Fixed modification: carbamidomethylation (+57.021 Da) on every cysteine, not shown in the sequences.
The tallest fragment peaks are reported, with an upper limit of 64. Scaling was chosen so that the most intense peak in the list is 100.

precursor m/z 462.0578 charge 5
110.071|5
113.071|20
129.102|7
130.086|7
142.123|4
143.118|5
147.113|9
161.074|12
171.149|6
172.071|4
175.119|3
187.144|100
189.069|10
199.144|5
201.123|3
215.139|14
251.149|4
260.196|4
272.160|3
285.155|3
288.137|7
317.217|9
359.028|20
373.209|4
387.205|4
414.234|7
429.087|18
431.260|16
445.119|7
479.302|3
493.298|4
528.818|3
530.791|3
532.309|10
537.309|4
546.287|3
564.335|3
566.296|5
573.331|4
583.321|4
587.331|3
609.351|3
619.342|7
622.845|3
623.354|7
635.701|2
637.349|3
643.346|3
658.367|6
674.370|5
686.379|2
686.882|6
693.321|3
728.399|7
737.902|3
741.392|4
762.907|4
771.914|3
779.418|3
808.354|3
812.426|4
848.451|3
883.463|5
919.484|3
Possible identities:
  TIGMVVIHKTGHIAAGTSTNGIK	confident
Modifications: none
Molecular formula: C100H172N30O30S
Protein's organism: Homo sapiens
Peak assignments:
187.144  a2
431.260  y4
215.139  b2
161.074  internal GM-CO
189.069  internal GM
532.309  y5
147.113  y1
317.217  y3
288.137  internal GMV
728.399  y15 2+
414.234  y4-NH3
619.342  y6
130.086  y1-NH3
129.102  y1-H2O
171.149  internal VV-CO
199.144  internal VV
110.071  immonium H
251.149  internal IH
172.071  internal NG
387.205  internal GMVV
583.321  b6-H2O
260.196  y2
848.451  y9
285.155  internal NGI
272.160  b3
919.484  y10

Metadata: The biological source of the sample is Homo sapiens. Note that fragmentation was by HCD.